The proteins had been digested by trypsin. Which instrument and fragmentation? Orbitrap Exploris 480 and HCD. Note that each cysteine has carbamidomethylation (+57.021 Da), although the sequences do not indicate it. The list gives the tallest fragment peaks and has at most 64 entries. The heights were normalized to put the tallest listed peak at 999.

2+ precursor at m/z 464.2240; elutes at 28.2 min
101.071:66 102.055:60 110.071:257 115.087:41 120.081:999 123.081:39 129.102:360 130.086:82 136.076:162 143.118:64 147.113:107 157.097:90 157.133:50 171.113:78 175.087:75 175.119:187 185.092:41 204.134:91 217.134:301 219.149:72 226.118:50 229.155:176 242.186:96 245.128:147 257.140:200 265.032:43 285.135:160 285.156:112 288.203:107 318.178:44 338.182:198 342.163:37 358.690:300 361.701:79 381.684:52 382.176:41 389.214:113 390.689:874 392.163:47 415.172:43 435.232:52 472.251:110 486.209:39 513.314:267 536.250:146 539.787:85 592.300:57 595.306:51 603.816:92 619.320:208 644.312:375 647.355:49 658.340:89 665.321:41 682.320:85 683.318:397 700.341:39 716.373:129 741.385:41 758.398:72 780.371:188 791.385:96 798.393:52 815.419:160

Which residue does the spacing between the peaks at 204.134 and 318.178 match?
A residue mass of 114.043, that of asparagine (N), matches the observed gap of 114.044.

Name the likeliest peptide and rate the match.
1. FPFM[Oxidation]ANGK (0.99)

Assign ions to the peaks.
immonium F 120.08
y1-H2O 129.10
y1-NH3 130.09
y1 147.11
y2 204.13
a2 217.13
b2 245.13
y3 318.18
y6++ 342.16
y7-CH4SO++ 358.69
y7-NH3++ 382.18
y4 389.21
y7++ 390.69
PFM[Oxidation] internal 392.16
y5-CH4SO 472.25
y5 536.25
y6-CH4SO 619.32
y6 683.32
y7-CH4SO 716.37
y7 780.37

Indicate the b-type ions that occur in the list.
b2.

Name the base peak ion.
The annotation at m/z 120.081 is immonium F, which stands for the immonium ion of phenylalanine.

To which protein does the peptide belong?
Dihydrolipoyl dehydrogenase (lpdA, D6AWP2, Streptomyces albidoflavus), residues 378 to 385.